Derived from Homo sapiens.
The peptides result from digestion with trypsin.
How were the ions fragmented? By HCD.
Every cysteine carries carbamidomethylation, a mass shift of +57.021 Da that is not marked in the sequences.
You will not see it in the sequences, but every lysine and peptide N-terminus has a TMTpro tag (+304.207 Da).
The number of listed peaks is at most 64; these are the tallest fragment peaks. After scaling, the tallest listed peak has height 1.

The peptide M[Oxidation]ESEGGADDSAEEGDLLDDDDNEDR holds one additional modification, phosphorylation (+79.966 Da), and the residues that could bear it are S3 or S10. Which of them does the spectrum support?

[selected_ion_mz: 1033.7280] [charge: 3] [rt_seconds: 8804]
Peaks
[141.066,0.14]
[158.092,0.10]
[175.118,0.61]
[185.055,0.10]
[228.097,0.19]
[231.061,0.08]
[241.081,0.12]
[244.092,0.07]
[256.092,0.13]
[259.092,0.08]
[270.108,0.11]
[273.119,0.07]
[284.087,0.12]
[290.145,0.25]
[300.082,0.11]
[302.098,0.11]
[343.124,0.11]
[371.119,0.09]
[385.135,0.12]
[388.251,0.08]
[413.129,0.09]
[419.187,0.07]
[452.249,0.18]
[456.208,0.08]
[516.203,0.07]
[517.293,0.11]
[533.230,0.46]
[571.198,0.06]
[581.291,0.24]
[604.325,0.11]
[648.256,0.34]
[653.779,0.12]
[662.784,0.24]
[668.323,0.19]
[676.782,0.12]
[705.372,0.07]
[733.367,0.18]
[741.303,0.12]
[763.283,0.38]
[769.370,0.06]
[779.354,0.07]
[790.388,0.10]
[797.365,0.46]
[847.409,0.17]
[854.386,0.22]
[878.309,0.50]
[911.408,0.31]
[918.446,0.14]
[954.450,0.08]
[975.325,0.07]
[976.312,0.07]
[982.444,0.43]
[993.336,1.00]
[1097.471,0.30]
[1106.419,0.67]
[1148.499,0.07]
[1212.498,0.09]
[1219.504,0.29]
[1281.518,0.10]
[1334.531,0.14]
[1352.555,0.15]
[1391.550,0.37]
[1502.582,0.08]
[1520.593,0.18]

It is S10, and not S3, that fits b4 at 797.365, b6 at 911.408 and b7 at 982.444. Site: S10. Peptide: M[Oxidation]ESEGGADDS[Phospho]AEEGDLLDDDDNEDR.

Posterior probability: 0.99
Fragment matches:
  175.118 y1
  290.145 y2
  419.187 y3
  533.230 y4
  648.256 y5
  763.283 y6
  878.309 y7
  993.336 y8
  1106.419 y9
  1219.504 y10
  1334.531 y11
  1391.550 y12
  1520.593 y13
  452.249 b1
  581.291 b2
  668.323 b3
  797.365 b4
  854.386 b5
  911.408 b6
  982.444 b7
  1097.471 b8
  1212.498 b9
  158.092 y1-NH3
  273.119 y2-NH3
  516.203 y4-NH3
  975.325 y8-H2O
  976.312 y8-NH3
  1502.582 y13-H2O
  517.293 b2-CH4SO
  604.325 b3-CH4SO
  733.367 b4-CH4SO
  779.354 b4-H2O
  790.388 b5-CH4SO
  847.409 b6-CH4SO
  918.446 b7-CH4SO
  1148.499 b9-CH4SO
  1281.518 b10-H3PO4
  1352.555 b11-H3PO4
  769.370 a4
  954.450 a7
  231.061 int(DD)
  241.081 int(EE-H2O)
  244.092 int(NE)
  259.092 int(EE)
  302.098 int(ADD)